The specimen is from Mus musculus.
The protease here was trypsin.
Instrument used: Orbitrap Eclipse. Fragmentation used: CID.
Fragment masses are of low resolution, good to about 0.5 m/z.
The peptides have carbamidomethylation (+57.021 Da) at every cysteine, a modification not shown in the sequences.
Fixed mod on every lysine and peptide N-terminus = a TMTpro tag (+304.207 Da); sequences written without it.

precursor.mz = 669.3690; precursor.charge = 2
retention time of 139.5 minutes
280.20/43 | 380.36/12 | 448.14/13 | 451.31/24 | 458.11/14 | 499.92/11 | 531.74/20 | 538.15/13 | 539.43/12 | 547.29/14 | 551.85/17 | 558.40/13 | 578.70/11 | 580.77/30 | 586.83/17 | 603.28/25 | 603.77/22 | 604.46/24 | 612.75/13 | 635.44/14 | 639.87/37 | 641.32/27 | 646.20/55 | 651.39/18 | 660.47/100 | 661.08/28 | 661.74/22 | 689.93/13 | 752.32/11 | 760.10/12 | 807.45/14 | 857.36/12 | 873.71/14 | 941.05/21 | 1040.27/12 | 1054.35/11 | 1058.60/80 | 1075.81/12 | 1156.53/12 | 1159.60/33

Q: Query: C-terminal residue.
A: The residue is cysteine (C).

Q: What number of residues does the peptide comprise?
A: Residue count: 9.

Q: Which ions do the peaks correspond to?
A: y2 = 280.20 | y7 = 807.45 | b3 = 646.20 | b7 = 1058.60 | b8 = 1159.60 | y4-H2O = 448.14 | p-H2O++ = 660.47

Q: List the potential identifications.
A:
#1 ILDILGETC, 0.90

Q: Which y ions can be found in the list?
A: y2 and y7.